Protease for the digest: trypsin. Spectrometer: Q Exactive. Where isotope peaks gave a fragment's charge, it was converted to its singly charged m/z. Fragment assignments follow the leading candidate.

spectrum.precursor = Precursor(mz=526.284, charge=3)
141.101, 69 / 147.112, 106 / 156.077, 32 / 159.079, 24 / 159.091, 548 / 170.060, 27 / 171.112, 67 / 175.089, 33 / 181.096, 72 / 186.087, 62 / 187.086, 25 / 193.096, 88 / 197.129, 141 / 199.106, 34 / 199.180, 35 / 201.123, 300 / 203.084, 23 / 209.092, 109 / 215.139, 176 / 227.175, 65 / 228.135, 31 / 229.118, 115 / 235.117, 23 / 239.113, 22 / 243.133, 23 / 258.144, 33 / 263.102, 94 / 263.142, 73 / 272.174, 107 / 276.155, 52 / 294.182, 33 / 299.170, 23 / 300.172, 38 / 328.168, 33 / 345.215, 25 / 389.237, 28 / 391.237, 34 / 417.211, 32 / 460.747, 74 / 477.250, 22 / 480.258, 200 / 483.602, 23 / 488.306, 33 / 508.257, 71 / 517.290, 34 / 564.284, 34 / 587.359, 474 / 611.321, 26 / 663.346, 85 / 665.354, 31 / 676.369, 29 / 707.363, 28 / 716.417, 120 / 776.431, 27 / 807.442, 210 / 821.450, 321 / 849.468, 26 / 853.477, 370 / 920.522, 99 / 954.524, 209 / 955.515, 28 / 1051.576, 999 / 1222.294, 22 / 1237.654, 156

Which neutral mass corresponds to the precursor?
Neutral mass = 3 × (m/z − 1.00728) = 1575.830 Da.

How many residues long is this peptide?
13 amino acid residues.

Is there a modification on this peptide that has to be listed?
No, none to report.

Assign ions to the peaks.
y1 = 147.112 | y2 = 276.155 | y3 = 389.237 | y4 = 488.306 | y6 = 716.417 | y7 = 853.477 | y8 = 954.524 | y9 = 1051.576 | y10 = 1237.654 | y2-H2O = 258.144 | y9-H2O++ = 517.290 | b2-H2O = 209.092 | b4-H2O = 508.257 | a2 = 199.106 | internal-EV-CO = 201.123 | internal-LE-CO = 215.139 | internal-EV = 229.118 | internal-TH = 239.113 | internal-LE = 243.133 | internal-LW-CO = 272.174 | internal-LW = 300.172 | internal-PTHEVV = 663.346 | immonium W = 159.091

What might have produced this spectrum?
EPLWPTHEVVLEK
ID confidence: 99%

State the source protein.
Bromodomain adjacent to zinc finger domain protein 2A (BAZ2A, Q9UIF9), residues 1604 to 1616.